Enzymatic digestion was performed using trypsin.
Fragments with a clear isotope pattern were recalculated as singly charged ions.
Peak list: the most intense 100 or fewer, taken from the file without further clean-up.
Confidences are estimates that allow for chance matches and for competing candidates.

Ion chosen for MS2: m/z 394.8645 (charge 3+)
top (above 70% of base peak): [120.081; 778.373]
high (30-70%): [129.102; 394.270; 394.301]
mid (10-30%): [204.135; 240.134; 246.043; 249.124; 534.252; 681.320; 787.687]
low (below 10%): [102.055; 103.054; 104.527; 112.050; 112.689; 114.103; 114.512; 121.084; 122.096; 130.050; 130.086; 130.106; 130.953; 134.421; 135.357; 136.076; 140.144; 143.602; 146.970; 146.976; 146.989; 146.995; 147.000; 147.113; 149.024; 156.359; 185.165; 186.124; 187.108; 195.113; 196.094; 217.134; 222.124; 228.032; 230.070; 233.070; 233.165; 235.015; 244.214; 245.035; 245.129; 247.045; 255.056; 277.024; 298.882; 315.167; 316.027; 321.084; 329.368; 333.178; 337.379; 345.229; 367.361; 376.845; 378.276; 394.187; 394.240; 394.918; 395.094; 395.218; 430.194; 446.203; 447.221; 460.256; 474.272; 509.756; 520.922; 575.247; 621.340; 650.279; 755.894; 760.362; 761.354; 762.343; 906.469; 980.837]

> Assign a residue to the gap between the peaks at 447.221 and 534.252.
The residue matching the gap of 87.031 is serine (S), residue mass 87.032.

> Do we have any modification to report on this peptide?
No, there is none to report.

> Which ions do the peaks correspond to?
immonium E 102.06, immonium F 120.08, immonium F 13C 121.08, y_1-H2O 129.10, y_1-NH3 130.09, y_1-H2O 13C 130.11, y_1 147.11, y_2-H2O 186.12, y_2-NH3 187.11, y_2 204.14, int. PF-CO 217.13, int. PF 245.13, a_2 249.12, y_3-H2O 315.17, y_3 333.18, y_4-NH3 430.19, int. PFSN 446.20, y_4 447.22, int. KPFS 460.26, y_5 534.25, int. PFSNE 575.25, y_6 681.32, y_7-H2O 760.36, y_7-NH3 761.35, y_7 778.37, y_8 906.47

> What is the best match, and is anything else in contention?
FEKPFSNEGK
Confidence: confident, 99%
Could also be: none close

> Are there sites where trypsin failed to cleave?
The peptide contains none.

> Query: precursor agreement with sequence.
With a calculated m/z of 394.8645, the error comes to 0.0 ppm.

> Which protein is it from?
Calreticulin (A0A913X949), residues 79 to 88.

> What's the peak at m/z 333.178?
At m/z 333.178: y_3, corresponding to the last 3 residues (EGK), charge 1+.